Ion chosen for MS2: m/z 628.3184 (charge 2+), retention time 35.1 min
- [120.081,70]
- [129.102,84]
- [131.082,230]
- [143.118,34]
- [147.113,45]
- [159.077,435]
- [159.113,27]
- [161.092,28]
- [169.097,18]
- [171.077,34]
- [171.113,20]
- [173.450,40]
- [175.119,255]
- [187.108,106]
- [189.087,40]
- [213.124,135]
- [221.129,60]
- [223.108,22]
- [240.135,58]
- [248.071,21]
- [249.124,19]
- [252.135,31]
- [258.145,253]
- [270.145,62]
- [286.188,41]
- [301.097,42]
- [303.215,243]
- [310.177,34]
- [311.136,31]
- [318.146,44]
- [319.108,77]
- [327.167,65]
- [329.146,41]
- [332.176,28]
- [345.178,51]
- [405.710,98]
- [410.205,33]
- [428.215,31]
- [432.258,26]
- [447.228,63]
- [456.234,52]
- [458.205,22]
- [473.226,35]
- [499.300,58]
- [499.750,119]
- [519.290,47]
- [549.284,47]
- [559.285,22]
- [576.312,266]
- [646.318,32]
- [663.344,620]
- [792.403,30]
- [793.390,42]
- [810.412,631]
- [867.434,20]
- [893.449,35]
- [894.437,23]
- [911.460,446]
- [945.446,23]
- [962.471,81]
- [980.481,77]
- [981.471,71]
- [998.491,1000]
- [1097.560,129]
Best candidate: SAVSTFSGSEKR (prob. 0.99)
Modifications: none; Molecular formula: C52H86N16O20; Monoisotopic mass: 1254.6204 Da; From protein: Uncharacterized protein (HMPREF0397_0595, D5RBL0); Location: 33-44; Taxon: Fusobacterium nucleatum; Observed mass: 1254.622 Da; Residues the ladder does not order: S1-A2
Matched peaks:
| m/z | ion |
|---|---|
| 120.081 | Imm-F |
| 131.082 | a(2) |
| 143.118 | internal AV-CO |
| 159.077 | b(2) |
| 159.113 | internal VS-CO |
| 161.092 | internal ST-CO |
| 169.097 | internal VS-H2O |
| 171.077 | internal ST-H2O |
| 171.113 | internal AV |
| 175.119 | y(1) |
| 187.108 | internal VS |
| 189.087 | internal ST |
| 221.129 | internal TF-CO |
| 240.135 | b(3)-H2O |
| 249.124 | internal TF |
| 258.145 | b(3) |
| 286.188 | y(2)-NH3 |
| 303.215 | y(2) |
| 327.167 | b(4)-H2O |
| 332.176 | y(6) 2+ |
| 345.178 | b(4) |
| 405.710 | y(7) 2+ |
| 428.215 | b(5)-H2O |
| 432.258 | y(3) |
| 447.228 | y(8)-H2O 2+ |
| 456.234 | y(8) 2+ |
| 499.750 | y(9) 2+ |
| 519.290 | y(4) |
| 549.284 | y(10) 2+ |
| 559.285 | y(5)-NH3 |
| 576.312 | y(5) |
| 646.318 | y(6)-NH3 |
| 663.344 | y(6) |
| 792.403 | y(7)-H2O |
| 793.390 | y(7)-NH3 |
| 810.412 | y(7) |
| 893.449 | y(8)-H2O |
| 894.437 | y(8)-NH3 |
| 911.460 | y(8) |
| 980.481 | y(9)-H2O |
| 981.471 | y(9)-NH3 |
| 998.491 | y(9) |
| 1097.560 | y(10) |

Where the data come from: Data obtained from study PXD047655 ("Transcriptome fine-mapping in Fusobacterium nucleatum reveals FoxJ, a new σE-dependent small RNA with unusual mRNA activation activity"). The sample was prepared from Fusobacterium nucleatum subsp. nucleatum ATCC 23726. Recorded for this sample: strain: ATCC 23726; material: cells; genome: NZ_CP028109.1. The protein sample was treated with trypsin for digestion. These are HCD spectra acquired on Orbitrap Fusion.